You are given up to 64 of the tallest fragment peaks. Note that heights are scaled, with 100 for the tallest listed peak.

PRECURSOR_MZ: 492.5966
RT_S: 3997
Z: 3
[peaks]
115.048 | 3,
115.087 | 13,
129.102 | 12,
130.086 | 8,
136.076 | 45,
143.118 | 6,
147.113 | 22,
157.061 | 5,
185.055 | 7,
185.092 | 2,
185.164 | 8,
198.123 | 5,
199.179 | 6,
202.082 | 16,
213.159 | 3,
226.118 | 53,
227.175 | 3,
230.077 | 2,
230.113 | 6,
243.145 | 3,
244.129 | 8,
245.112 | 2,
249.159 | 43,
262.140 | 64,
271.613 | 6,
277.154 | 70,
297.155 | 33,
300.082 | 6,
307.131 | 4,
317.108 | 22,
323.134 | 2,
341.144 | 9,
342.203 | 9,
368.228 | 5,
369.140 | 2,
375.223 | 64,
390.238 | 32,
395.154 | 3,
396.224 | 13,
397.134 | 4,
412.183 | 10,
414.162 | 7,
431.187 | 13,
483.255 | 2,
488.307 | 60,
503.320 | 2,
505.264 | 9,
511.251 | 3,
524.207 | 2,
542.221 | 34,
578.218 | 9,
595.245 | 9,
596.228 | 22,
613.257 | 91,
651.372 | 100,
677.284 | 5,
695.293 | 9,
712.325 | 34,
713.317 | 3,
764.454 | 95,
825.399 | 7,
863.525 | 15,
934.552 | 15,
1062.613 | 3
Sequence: SNDPQAVIYLIDK - 99%
Modified residues: none | Theoretical neutral mass: 1474.7668 Da | Matched intensity: 91% | Protein match: ADF-H domain-containing protein (SMACR_09273, A0A8S8ZI40) | Species: Sordaria macrospora
Marked peaks: 129.102 y1-H2O, 130.086 y1-NH3, 136.076 immonium Y, 147.113 y1, 185.055 b2-NH3, 185.164 int(VI-CO), 198.123 int(PQ-CO), 199.179 int(LI-CO), 202.082 b2, 213.159 int(VI), 226.118 int(PQ), 227.175 int(LI), 230.077 int(ND), 244.129 y2-H2O, 245.112 y2-NH3, 249.159 int(IY-CO), 262.140 y2, 277.154 int(IY), 297.155 int(PQA), 300.082 b3-NH3, 317.108 b3, 341.144 int(DPQ), 342.203 int(LID), 375.223 y3, 390.238 int(IYL), 396.224 int(PQAV), 397.134 b4-NH3, 412.183 int(DPQA), 414.162 b4, 488.307 y4, 503.320 int(IYLI), 505.264 int(YLID), 524.207 b5-H2O, 542.221 b5, 595.245 b6-H2O, 596.228 b6-NH3, 613.257 b6, 651.372 y5, 695.293 b7-NH3, 712.325 b7, 764.454 y6, 863.525 y7, 934.552 y8, 1062.613 y9

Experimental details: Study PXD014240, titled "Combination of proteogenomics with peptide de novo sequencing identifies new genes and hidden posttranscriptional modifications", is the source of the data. Organism of origin: Sordaria macrospora. Sample details: strain: R19027 (wild type); genotype: wild type; genome: PRJNA391581; material: mycelium; time: 7 days; medium: BMM liquid medium; method: trypsin digestion, pH 8. enzyme=trypsin.